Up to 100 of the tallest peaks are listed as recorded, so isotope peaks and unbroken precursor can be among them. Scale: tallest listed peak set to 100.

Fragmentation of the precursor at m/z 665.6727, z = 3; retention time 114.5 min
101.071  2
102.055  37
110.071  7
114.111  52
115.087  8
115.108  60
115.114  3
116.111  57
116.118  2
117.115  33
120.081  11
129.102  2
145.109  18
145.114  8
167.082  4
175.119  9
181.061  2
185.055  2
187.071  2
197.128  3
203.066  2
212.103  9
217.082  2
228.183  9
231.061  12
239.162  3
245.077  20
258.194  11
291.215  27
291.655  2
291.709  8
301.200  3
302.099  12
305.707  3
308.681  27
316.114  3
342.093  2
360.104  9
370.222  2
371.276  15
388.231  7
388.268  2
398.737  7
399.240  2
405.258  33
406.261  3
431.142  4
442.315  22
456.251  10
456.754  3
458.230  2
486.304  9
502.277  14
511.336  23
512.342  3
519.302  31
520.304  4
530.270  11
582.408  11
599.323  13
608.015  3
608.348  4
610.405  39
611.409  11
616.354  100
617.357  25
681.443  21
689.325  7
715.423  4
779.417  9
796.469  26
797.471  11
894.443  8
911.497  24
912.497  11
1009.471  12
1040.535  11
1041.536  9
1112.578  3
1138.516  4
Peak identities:
291.215 y1 +K[+144.1021]
405.258 y2 +N
519.302 y3 +N
616.354 y4 +P
308.681 y4^2
715.423 y5 +V
258.194 b1 +[+144.1021]-L
371.276 b2 +I
442.315 b3 +A
779.417 b6 +S[+79.9663]VA
894.443 b7 +D
1009.471 b8 +D
1138.516 b9 +E
388.231 y2-NH3
502.277 y3-NH3
599.323 y4-NH3
511.336 b4-H3PO4
610.405 b5-H3PO4
681.443 b6-H3PO4
796.469 b7-H3PO4
911.497 b8-H3PO4
1040.535 b9-H3PO4
187.071 internal AD
197.128 internal VP
203.066 internal DD-CO
212.103 internal PN
217.082 internal DE-CO
231.061 internal DD
245.077 internal DE
302.099 internal ADD
316.114 internal DEA
342.093 internal DDE-H2O
360.104 internal DDE
431.142 internal ADDE
102.055 immonium E
145.109 intact tag
114.111 reporter ion
115.108 reporter ion
115.114 reporter ion
116.111 reporter ion
116.118 reporter ion
117.115 reporter ion
406.261 y2 M+1
512.342 b4-H3PO4 M+1
520.304 y3 M+1
611.409 b5-H3PO4 M+1
617.357 y4 M+1
797.471 b7-H3PO4 M+1
912.497 b8-H3PO4 M+1
1041.536 b9-H3PO4 M+1
Leading candidate: [+144.1021]-LIAS[+79.9663]VADDEAAVPNNK[+144.1021]
P(correct): 99%
Error: -0.1 ppm
Explained intensity: 85%
Bonds covered: 12 of 15
Neutral mass: 1993.996 Da
Residues whose order the peaks leave open: S4-A6

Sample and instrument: The sample under study is from Mus musculus. Sample conditions: material: primary astrocytes; extract: singly phosphorylated peptides; fraction: 2. Proteolysis: trypsin. Instrument | Q Exactive.